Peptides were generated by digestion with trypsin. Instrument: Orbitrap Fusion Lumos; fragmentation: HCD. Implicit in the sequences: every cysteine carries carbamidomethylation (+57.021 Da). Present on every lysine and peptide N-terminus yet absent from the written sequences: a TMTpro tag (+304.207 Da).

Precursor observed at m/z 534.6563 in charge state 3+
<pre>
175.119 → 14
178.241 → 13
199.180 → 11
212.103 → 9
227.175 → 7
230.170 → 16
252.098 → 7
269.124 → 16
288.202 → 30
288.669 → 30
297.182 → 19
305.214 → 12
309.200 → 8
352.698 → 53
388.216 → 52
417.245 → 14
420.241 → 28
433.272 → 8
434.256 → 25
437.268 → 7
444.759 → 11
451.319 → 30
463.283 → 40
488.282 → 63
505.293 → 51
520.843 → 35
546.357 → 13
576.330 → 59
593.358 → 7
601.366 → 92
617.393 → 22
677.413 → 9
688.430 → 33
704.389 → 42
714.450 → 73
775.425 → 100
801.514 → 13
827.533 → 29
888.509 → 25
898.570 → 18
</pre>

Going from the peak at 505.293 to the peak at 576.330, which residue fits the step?
The two peaks differ by 71.037; this matches alanine (A), residue mass 71.037.

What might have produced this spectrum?
EAAQALLLAELR
Match probability: 99%

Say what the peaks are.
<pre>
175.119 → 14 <y1>
178.241 → 13 <?>
199.180 → 11 <internal LL-CO>
212.103 → 9 <?>
227.175 → 7 <internal LL>
230.170 → 16 <?>
252.098 → 7 <?>
269.124 → 16 <?>
288.202 → 30 <y2>
288.669 → 30 <?>
297.182 → 19 <?>
305.214 → 12 <cleaved tag>
309.200 → 8 <?>
352.698 → 53 <?>
388.216 → 52 <?>
417.245 → 14 <y3>
420.241 → 28 <?>
433.272 → 8 <?>
434.256 → 25 <b1>
437.268 → 7 <?>
444.759 → 11 <?>
451.319 → 30 <?>
463.283 → 40 <?>
488.282 → 63 <y4>
505.293 → 51 <b2>
520.843 → 35 <?>
546.357 → 13 <?>
576.330 → 59 <b3>
593.358 → 7 <?>
601.366 → 92 <y5>
617.393 → 22 <?>
677.413 → 9 <?>
688.430 → 33 <?>
704.389 → 42 <b4>
714.450 → 73 <y6>
775.425 → 100 <b5>
801.514 → 13 <?>
827.533 → 29 <y7>
888.509 → 25 <b6>
898.570 → 18 <y8>
</pre>